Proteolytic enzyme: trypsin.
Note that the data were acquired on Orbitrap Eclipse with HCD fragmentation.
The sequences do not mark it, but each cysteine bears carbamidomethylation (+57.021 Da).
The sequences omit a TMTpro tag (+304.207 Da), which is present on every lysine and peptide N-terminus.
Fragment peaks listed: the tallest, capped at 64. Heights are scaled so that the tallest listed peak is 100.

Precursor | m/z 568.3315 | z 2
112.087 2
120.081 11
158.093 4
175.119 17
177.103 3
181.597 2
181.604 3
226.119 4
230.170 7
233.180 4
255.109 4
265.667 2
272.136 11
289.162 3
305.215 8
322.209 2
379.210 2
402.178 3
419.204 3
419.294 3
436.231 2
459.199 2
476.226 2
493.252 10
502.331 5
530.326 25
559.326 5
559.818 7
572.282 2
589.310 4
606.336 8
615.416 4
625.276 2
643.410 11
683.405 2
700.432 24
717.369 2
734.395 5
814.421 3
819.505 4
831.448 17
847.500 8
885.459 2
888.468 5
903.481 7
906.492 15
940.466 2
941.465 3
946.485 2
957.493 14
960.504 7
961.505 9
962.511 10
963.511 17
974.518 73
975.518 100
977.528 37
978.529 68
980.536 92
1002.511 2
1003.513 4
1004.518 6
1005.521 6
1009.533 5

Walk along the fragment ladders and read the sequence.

The precursor's neutral mass is 1134.648 Da, given m/z 568.3315 and charge 2+.

y fragments, read from the C-terminus, starting with one water and one proton (19.018):
y1 175.119: +156.101 = R
y2 289.162: +114.043 = N
y3 436.231: +147.069 = F
y4 493.252: +57.021 = G
y5 606.336: +113.084 = L/I
y6 734.395: +128.059 = Q
Step from the last y ion to MH+: 401.26 = P with the terminal +304.21

b ladder from the N-terminus, baseline proton = 1.007:
b2 530.326: +529.319 = a gap that could be P + Q, after taking off the terminal +304.21
b3 643.410: +113.084 = L/I
b4 700.432: +57.022 = G
b5 847.500: +147.068 = F
Remaining mass between the last b ion and MH+ - H2O: 270.15 = a gap that could be N + R

For the matched peptide, PQLGFNR, the calculated mass is 1134.647 Da. Caveat: nothing in these steps tells L from I.

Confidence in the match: firm, 99%
What each peak is:
| m/z | ion |
|---|---|
| 112.087 | R-NH3 immonium |
| 120.081 | F immonium |
| 158.093 | y1-NH3 |
| 175.119 | y1 |
| 272.136 | y2-NH3 |
| 289.162 | y2 |
| 305.215 | cleaved tag |
| 419.204 | y3-NH3 |
| 436.231 | y3 |
| 476.226 | y4-NH3 |
| 493.252 | y4 |
| 502.331 | a2 |
| 530.326 | b2 |
| 559.326 | precursor-H2O++ |
| 559.818 | precursor-NH3++ |
| 589.310 | y5-NH3 |
| 606.336 | y5 |
| 615.416 | a3 |
| 643.410 | b3 |
| 683.405 | b4-NH3 |
| 700.432 | b4 |
| 717.369 | y6-NH3 |
| 734.395 | y6 |
| 819.505 | a5 |
| 847.500 | b5 |